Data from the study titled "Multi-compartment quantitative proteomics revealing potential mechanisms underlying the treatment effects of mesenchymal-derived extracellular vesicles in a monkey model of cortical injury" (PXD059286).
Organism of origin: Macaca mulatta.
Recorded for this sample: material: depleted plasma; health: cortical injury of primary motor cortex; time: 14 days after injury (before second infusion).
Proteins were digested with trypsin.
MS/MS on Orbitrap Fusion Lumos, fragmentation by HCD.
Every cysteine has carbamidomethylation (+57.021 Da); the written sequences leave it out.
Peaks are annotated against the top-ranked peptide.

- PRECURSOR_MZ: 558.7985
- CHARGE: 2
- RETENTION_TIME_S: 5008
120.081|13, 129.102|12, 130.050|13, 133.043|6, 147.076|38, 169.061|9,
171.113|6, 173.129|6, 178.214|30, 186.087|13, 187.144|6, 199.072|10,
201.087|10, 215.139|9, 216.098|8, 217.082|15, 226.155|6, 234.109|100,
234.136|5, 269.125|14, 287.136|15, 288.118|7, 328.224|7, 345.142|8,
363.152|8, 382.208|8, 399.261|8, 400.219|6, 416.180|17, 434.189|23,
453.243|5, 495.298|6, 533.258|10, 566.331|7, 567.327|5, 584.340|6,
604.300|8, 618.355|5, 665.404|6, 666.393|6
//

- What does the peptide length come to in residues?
  11 residues in total.

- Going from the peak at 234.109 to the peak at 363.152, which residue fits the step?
  Subtraction gives 129.043, which matches the residue mass of glutamate (E) (129.043).

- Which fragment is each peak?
  y2	234.109
y1	147.076
y4	434.189
y4-H2O	416.180
y2-NH3	217.082
b3	287.136
b3-H2O	269.125
b2	186.087
y1-NH3	130.050
int(AE)	201.087
y5	533.258
int(TL)	215.139
b2-NH3	169.061
b4-H2O	382.208
y3-H2O	345.142
int(TLLA)	399.261
y6	604.300
y2-H2O	216.098
y3	363.152
b6-H2O	566.331
int(AES)	288.118
int(TLL)	328.224
int(TL-CO)	187.144
b7-H2O	665.404
b5-H2O	495.298
b4	400.219
int(AV)	171.113
b6	584.340

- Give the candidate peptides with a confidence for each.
  GQTLLAVAESQ - 99%